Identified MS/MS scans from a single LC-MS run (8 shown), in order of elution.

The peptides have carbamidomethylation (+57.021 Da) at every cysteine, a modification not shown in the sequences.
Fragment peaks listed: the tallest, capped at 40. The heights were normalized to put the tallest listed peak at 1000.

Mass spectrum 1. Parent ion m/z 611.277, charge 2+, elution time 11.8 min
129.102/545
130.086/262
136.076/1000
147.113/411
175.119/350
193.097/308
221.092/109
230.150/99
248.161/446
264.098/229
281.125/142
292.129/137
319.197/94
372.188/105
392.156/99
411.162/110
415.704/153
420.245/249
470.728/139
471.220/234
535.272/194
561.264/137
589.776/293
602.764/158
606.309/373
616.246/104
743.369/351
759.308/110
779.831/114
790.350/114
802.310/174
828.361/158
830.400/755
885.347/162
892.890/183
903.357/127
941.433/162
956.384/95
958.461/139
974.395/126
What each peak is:
147.11 → y1
248.16 → y2
319.20 → y3
420.25 → y4
535.27 → y5
606.31 → y6
743.37 → y7
372.19 → y7 2+
830.40 → y8
415.70 → y8 2+
958.46 → y9
561.26 → y10 2+
264.10 → b2
392.16 → b3
616.25 → b5
802.31 → b7
903.36 → b8
974.40 → b9
129.10 → y1-H2O
130.09 → y1-NH3
230.15 → y2-H2O
941.43 → y9-NH3
470.73 → y9-H2O 2+
471.22 → y9-NH3 2+
885.35 → b8-H2O
956.38 → b9-H2O
602.76 → prec-NH3 2+
292.13 → internal YQ
411.16 → internal SHAD
136.08 → imm. Y
ID: (+43.01)-GYQSHADTATK
Confidence: 0.99
Could also be: none in contention
Molecular formula: C50H76N16O20; Measured neutral mass: 1220.539 Da

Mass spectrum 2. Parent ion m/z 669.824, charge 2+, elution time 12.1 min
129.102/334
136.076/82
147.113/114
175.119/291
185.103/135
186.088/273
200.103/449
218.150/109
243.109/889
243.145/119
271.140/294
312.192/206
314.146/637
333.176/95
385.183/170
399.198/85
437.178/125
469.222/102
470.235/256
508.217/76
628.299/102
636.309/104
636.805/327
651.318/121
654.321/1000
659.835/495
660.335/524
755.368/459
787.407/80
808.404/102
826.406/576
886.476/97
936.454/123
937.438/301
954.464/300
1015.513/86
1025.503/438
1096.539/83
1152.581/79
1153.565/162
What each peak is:
147.11 → y1
218.15 → y2
333.18 → y3
470.24 → y4
654.32 → y6
755.37 → y7
826.41 → y8
954.46 → y9
1025.50 → y10
1096.54 → y11
1153.57 → y12
186.09 → b2
243.11 → b3
314.15 → b4
385.18 → b5
129.10 → y1-H2O
636.31 → y6-H2O
936.45 → y9-H2O
937.44 → y9-NH3
469.22 → y9-NH3 2+
200.10 → internal AQ
271.14 → internal AAQ
437.18 → internal PSHD
508.22 → internal PSHDA
ID: (+43.01)-AAGAAQATPSHDAK
Confidence: 0.99
Could also be: none in contention
Molecular formula: C54H87N19O21; Measured neutral mass: 1337.633 Da

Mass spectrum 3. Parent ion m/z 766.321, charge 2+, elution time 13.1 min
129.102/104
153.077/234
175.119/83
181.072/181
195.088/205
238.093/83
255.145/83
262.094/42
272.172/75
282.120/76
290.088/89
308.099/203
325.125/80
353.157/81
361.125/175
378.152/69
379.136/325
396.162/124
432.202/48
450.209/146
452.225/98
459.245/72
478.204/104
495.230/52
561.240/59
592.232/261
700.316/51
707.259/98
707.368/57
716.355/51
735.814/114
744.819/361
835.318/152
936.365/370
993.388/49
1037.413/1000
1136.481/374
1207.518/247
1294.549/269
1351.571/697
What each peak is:
175.12 → y1
272.17 → y2
432.20 → y3
592.23 → y4
707.26 → y5
835.32 → y6
936.37 → y7
1037.41 → y8
1136.48 → y9
1207.52 → y10
1294.55 → y11
1351.57 → y12
181.07 → b1
238.09 → b2
325.13 → b3
396.16 → b4
495.23 → b5
255.15 → y2-NH3
378.15 → b4-H2O
153.08 → a1
ID: (+43.01)-HGSAVTTQDCCPR
Confidence: 0.99
Could also be: none in contention
Molecular formula: C58H94N22O23S2; Measured neutral mass: 1530.627 Da

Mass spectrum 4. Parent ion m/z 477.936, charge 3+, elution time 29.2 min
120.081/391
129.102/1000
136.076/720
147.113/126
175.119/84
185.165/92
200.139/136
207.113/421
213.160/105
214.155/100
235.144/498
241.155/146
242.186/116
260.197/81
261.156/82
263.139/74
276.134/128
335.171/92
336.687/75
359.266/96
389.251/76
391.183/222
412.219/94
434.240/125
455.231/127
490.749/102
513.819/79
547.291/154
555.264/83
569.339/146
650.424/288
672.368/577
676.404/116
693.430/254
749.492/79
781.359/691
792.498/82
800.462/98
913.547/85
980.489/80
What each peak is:
147.11 → y1
261.16 → y2
389.25 → y3
672.37 → y6
336.69 → y6 2+
800.46 → y7
913.55 → y8
513.82 → y9 2+
129.10 → y1-H2O
569.34 → y10-NH3 2+
412.22 → internal KPAD
120.08 → imm. F
ID: (+43.01)-SFQILKPADKNK
Confidence: 0.99
Could also be: none in contention
Molecular formula: C64H106N18O19; Measured neutral mass: 1430.786 Da

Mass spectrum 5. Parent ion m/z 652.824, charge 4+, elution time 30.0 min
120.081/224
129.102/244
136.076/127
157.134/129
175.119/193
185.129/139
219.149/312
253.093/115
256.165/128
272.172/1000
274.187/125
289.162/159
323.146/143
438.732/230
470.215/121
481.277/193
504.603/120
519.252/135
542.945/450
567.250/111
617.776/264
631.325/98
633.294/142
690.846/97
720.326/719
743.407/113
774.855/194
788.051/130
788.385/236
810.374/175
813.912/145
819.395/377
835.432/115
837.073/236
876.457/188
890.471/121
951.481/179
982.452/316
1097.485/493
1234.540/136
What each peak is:
175.12 → y1
289.16 → y2
519.25 → y4
633.29 → y5
720.33 → y6
819.40 → y7
982.45 → y8
1097.49 → y9
1234.54 → y10
617.78 → y10 2+
774.86 → y14 2+
810.37 → y15 2+
788.05 → y21 3+
837.07 → y22 3+
876.46 → b7
438.73 → b7 2+
631.33 → b12 2+
504.60 → b14 3+
813.91 → b15 2+
542.95 → b15 3+
219.15 → a2
157.13 → internal LA-CO
185.13 → internal LA
253.09 → internal HD
120.08 → imm. F
136.08 → imm. Y
788.39 → y21 3+ isotope
ID: VFTRKEDLAGGSLHDYVSNTENR
Confidence: 0.99
Could also be: none in contention
Molecular formula: C111H174N34O39; Measured neutral mass: 2607.267 Da

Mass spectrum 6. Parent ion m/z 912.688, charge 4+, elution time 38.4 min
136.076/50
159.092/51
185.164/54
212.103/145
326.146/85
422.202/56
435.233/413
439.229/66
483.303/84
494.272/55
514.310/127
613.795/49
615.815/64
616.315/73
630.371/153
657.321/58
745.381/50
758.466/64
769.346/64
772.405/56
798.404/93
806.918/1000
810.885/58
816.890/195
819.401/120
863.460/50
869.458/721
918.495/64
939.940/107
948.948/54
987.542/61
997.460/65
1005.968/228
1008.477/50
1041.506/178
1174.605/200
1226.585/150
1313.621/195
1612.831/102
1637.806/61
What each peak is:
514.31 → y4
772.41 → y7
869.46 → y8
435.23 → y8 2+
1041.51 → y10
1226.59 → y12
613.80 → y12 2+
1313.62 → y13
1637.81 → y16
819.40 → y16 2+
1008.48 → y19 2+
483.30 → b4
630.37 → b5
758.47 → b6
987.54 → b8
494.27 → b8 2+
615.82 → b10 2+
816.89 → b13 2+
948.95 → b15 2+
1005.97 → b16 2+
810.89 → y16-NH3 2+
939.94 → b15-H2O 2+
997.46 → b16-NH3 2+
212.10 → internal NP
326.15 → internal NPN
439.23 → internal NPNL
136.08 → imm. Y
159.09 → imm. W
616.32 → b10 2+ isotope
ID: RLNVFKNDQDTWDYTNPNLSGQGDPGSNPNKR
Confidence: 0.90
Could also be: none in contention
Molecular formula: C155H235N49O54; Measured neutral mass: 3646.723 Da

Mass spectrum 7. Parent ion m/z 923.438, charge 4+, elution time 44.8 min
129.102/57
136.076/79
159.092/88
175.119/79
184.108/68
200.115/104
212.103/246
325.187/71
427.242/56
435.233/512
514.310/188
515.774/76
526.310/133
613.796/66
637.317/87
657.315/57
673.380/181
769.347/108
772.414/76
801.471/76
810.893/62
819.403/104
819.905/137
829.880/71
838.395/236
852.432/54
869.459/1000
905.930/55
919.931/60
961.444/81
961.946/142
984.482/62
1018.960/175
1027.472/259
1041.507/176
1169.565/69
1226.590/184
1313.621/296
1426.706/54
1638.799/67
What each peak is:
175.12 → y1
514.31 → y4
772.41 → y7
869.46 → y8
435.23 → y8 2+
984.48 → y9
1041.51 → y10
1169.57 → y11
1226.59 → y12
613.80 → y12 2+
1313.62 → y13
657.32 → y13 2+
1426.71 → y14
819.40 → y16 2+
200.12 → b1
427.24 → b3
526.31 → b4
673.38 → b5
801.47 → b6
515.77 → b8 2+
637.32 → b10 2+
838.40 → b13 2+
919.93 → b14 2+
1027.47 → b16 2+
852.43 → y8-NH3
810.89 → y16-NH3 2+
829.88 → b13-NH3 2+
961.44 → b15-H2O 2+
961.95 → b15-NH3 2+
1018.96 → b16-NH3 2+
184.11 → internal NP-CO
212.10 → internal NP
325.19 → internal PNL
136.08 → imm. Y
159.09 → imm. W
819.91 → y16 2+ isotope
ID: (+43.01)-RLNVFKNDQDTWDYTNPNLSGQGDPGSNPNKR
Confidence: 0.99
Could also be: none in contention
Molecular formula: C156H236N50O55; Measured neutral mass: 3689.723 Da

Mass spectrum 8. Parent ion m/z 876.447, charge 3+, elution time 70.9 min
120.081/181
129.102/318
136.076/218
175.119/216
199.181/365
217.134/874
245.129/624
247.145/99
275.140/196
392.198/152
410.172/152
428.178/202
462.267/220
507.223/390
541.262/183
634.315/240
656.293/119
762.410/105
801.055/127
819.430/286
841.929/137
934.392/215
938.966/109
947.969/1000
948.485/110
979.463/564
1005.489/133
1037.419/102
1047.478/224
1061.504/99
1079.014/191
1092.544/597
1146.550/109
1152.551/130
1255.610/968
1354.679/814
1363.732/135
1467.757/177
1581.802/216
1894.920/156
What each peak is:
175.12 → y1
462.27 → y4
634.32 → y6
762.41 → y7
819.43 → y8
979.46 → y9
1092.54 → y10
1255.61 → y11
1354.68 → y12
1467.76 → y13
1581.80 → y14
841.93 → y15 2+
1894.92 → y17
947.97 → y17 2+
1005.49 → y18 2+
1079.01 → y19 2+
1152.55 → y20 2+
801.06 → y21 3+
938.97 → y17-H2O 2+
199.18 → a2
217.13 → internal PF-CO
245.13 → internal PF
392.20 → internal PFF
410.17 → internal FFD
428.18 → internal PDTN
507.22 → internal PFFD
541.26 → internal PDTNI
120.08 → imm. F
136.08 → imm. Y
ID: LLPFFDPDTNIVYLCGKGDSSIR
Confidence: 0.99
Could also be: none in contention
Molecular formula: C119H183N29O36S; Measured neutral mass: 2626.319 Da

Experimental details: Material from Homo sapiens was analysed. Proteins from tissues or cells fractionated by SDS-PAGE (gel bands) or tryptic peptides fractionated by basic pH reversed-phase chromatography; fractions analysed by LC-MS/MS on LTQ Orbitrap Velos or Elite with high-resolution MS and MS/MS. Sample details: clinical group: histologically normal; time: adult; material: natural killer cells; extract: basic reversed-phase peptide fractionation; method: basic reversed-phase fractionation, LTQ Orbitrap Elite; fraction: 03. Fragmentation: HCD.